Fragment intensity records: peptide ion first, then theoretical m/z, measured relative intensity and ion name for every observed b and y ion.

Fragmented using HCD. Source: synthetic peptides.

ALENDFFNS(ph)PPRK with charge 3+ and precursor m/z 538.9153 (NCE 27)
[
185.128 : 999 = b2;
497.319 : 749 = y4;
715.809 : 709 = y11(2+);
651.287 : 440 = y10(2+);
536.752 : 220 = y8(2+);
147.113 : 200 = y1;
594.266 : 200 = y9(2+);
249.163 : 140 = y4(2+);
463.218 : 140 = y7(2+);
772.351 : 140 = y12(2+);
778.361 : 120 = y6;
543.241 : 70 = b5;
314.171 : 60 = b3;
925.429 : 60 = y7;
664.318 : 50 = y5;
389.684 : 40 = y6(2+);
400.267 : 40 = y3;
1072.498 : 40 = y8
]

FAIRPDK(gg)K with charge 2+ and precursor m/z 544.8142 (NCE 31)
[
700.378 : 999 = b6;
389.251 : 639 = y2;
488.298 : 300 = b4;
942.516 : 210 = b7;
601.330 : 180 = y4;
219.113 : 170 = b2;
870.516 : 150 = y6;
147.113 : 130 = y1;
471.280 : 120 = y7(2+);
757.432 : 80 = y5;
941.553 : 80 = y7;
435.761 : 70 = y6(2+)
]

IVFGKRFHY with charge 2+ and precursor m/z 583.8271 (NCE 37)
[
954.494 : 999 = y7;
807.426 : 480 = y6;
182.081 : 220 = y1;
213.160 : 210 = b2;
477.751 : 210 = y7(2+);
1053.563 : 180 = y8;
319.140 : 160 = y2;
527.285 : 110 = y8(2+);
622.310 : 90 = y4;
750.405 : 90 = y5;
404.217 : 50 = y6(2+)
]

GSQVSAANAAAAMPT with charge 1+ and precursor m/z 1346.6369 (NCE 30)
[
786.374 : 999 = b9;
857.411 : 899 = b10;
530.257 : 639 = b6;
601.294 : 619 = b7;
928.448 : 609 = b11;
999.485 : 589 = b12;
372.188 : 380 = b4;
1227.579 : 330 = b14;
459.220 : 300 = b5;
217.118 : 270 = y2;
273.119 : 250 = b3
]